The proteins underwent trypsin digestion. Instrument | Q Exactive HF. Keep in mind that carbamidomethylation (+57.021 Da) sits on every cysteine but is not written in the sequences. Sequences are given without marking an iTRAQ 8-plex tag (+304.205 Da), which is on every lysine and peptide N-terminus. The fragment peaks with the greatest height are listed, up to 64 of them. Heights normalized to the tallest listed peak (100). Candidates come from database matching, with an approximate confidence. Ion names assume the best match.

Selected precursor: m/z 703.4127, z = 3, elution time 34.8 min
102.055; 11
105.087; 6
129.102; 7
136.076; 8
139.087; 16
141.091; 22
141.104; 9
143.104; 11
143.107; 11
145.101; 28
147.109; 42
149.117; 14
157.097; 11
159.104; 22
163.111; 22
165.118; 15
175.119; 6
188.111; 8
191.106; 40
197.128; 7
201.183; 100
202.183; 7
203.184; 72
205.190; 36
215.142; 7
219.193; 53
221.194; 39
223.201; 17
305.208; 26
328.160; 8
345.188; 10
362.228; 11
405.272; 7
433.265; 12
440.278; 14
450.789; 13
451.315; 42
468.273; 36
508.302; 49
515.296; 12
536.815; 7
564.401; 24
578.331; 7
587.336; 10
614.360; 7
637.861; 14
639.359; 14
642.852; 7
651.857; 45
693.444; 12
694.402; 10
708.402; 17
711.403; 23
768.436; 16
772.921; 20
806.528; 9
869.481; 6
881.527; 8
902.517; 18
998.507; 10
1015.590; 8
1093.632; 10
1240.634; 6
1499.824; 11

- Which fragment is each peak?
  y1 = 451.32; y2 = 564.40; y3 = 693.44; y4 = 806.53; y7 = 1093.63; b1 = 468.27; b2 2+ = 450.79; b3 = 1015.59; b3 2+ = 508.30; b4 2+ = 536.82; b5 2+ = 587.34; b6 2+ = 651.86; b7 2+ = 708.40; b8 2+ = 772.92; b5-H2O 2+ = 578.33; b6-H2O 2+ = 642.85; a1 = 440.28; imm. E = 102.06; imm. Y = 136.08; tag ion = 305.21

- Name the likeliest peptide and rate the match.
  YKDGTELELK
Reliability: very high

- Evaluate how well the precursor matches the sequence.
  With a calculated m/z of 703.4170, the error comes to -6.2 ppm.

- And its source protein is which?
  Delta(14)-sterol reductase LBR (LBR, A0A452EHD6), residues 67 to 76; the same sequence is also encoded elsewhere (other genes: 1).

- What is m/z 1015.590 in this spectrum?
  m/z 1015.590 is labelled b3, which refers to the first 3 residues (YKD), charge 1+.